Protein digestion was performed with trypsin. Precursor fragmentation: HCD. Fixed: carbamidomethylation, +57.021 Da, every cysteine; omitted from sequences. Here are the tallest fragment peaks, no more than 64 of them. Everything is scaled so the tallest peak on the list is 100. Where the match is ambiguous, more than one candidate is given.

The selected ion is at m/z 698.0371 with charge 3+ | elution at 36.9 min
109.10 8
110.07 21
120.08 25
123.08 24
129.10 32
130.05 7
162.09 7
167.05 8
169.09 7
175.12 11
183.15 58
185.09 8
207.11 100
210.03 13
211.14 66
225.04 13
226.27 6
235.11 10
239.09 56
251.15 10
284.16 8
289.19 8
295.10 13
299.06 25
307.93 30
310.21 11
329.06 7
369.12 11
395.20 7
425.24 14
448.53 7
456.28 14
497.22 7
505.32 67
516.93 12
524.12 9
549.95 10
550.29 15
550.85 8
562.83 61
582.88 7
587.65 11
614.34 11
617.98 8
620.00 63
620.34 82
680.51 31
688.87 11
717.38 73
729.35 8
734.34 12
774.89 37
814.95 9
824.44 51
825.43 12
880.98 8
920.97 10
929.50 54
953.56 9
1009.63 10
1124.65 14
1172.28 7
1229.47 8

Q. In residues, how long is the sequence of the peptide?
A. Length: 18 residues.

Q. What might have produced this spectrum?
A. SFPLVDGHN(deam)DLPQVLRQR (prob. 0.99)

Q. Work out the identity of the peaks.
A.
- a_2, 207.11
- y_10(2+), 620.34
- y_12(2+), 717.38
- y_8(2+), 505.32
- int PL, 211.14
- y_16(3+), 620.00
- y_9(2+), 562.83
- int PL-CO, 183.15
- y_16(2+), 929.50
- y_14(2+), 824.44
- y_13(2+), 774.89
- immonium F, 120.08
- immonium H, 110.07
- int PLVD, 425.24
- y_9, 1124.65
- y_1, 175.12
- int PLV, 310.21
- y_11(2+), 688.87
- y_15(3+), 587.65
- y_8, 1009.63
- b_2, 235.11
- y_16-NH3(2+), 920.97
- y_15(2+), 880.98